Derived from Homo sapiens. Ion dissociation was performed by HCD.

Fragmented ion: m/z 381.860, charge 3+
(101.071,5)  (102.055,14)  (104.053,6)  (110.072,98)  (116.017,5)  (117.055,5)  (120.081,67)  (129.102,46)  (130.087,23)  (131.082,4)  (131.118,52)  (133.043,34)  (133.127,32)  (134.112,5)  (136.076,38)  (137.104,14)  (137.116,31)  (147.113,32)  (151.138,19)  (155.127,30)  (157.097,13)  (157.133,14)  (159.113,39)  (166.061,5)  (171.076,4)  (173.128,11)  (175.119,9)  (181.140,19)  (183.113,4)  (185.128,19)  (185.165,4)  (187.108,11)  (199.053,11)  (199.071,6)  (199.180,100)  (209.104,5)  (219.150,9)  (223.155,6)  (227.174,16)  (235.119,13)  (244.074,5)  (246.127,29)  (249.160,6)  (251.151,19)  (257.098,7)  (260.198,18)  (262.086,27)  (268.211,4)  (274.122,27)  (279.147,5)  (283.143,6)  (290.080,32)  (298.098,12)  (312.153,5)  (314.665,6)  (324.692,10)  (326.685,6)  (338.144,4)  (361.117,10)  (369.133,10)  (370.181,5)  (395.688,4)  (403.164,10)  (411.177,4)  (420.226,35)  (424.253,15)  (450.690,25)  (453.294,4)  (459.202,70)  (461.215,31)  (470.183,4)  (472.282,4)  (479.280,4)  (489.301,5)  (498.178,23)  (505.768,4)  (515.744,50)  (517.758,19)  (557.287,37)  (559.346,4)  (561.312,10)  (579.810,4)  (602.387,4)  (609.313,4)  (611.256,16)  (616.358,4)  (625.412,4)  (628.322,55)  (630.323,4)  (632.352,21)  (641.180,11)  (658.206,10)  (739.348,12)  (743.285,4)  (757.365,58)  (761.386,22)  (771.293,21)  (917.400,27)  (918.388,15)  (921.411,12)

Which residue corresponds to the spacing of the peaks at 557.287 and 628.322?
The distance between the peaks is 71.035, which fits the residue mass of alanine (A), 71.037.

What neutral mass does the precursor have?
1142.558 Da, calculated as (m/z − 1.00728) × 3.

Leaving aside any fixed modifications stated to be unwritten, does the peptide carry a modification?
Yes, it is modified: carbamidomethylation on C3 and carbamidomethylation on C7.

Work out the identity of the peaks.
147.113: y(1), 260.198: y(2), 420.226: y(3), 557.287: y(4), 279.147: y(4)(2+), 628.322: y(5), 314.665: y(5)(2+), 757.365: y(6), 917.400: y(7), 459.202: y(7)(2+), 515.744: y(8)(2+), 227.174: b(2), 129.102: y(1)-18, 130.087: y(1)-17, 739.348: y(6)-18, 370.181: y(6)-18(2+), 450.690: y(7)-17(2+), 199.180: a(2), 338.144: int EAH, 361.117: int C[Carbamidomethyl]EA, 369.133: int AHC[Carbamidomethyl], 403.164: int LC[Carbamidomethyl]E, 498.178: int C[Carbamidomethyl]EAH, 102.055: imm E, 110.072: imm H, 133.043: imm C(cam)

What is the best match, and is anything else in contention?
ILC[Carbamidomethyl]EAHC[Carbamidomethyl]LK
Chance of being right: 99%

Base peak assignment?
m/z 199.180 is labelled a(2), which refers to the first 2 residues (IL), charge 1+, minus CO.

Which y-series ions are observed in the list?
y1, y2, y3, y4, y5, y6, y7 and y8.

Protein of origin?
Galectin-9B (LGALS9B, Q3B8N2), residues 311 to 319 (shared; other genes: 2).